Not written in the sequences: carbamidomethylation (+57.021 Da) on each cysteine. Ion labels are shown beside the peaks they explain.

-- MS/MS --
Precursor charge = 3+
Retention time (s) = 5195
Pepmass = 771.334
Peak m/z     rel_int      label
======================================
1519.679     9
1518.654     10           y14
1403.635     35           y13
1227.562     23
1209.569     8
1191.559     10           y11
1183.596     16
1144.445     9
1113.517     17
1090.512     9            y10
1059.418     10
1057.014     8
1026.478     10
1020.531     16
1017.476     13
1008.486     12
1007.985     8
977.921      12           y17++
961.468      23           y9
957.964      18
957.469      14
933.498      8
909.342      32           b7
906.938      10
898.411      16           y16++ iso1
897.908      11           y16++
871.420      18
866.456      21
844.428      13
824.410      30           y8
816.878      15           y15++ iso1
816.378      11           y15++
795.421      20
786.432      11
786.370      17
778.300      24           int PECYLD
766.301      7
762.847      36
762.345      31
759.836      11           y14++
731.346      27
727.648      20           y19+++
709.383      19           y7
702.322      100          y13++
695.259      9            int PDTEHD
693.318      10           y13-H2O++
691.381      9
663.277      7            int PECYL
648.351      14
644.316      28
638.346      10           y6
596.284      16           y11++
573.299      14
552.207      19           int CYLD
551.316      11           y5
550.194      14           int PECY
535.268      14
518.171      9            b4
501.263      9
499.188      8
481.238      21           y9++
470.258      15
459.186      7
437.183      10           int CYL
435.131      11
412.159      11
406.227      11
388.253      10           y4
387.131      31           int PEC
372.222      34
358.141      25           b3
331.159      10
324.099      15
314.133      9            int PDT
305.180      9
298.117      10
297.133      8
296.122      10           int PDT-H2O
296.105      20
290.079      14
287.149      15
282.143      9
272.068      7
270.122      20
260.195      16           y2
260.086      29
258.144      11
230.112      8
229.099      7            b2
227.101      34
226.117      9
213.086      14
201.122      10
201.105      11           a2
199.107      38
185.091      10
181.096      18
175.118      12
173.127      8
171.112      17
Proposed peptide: MPECYLDPDTEHDASYGALK
Certainty: secure
Lower-ranked matches: none
Modifications: only the fixed ones
Elemental formula: C99H146N24O36S2
Matched intensity: 41%
Bond coverage: 16 of 19
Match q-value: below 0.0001
Source protein: Desmoplakin b (LOC115591463, A0A671W225)
Measured neutral mass: 2310.980 Da
Order taken from the database: P8-D9, G17-A18, L19-K20

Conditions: This one is from Sparus aurata. The sample: material: skin mucus; treatment: hypoxia. Digestion: trypsin. Measured on Q Exactive.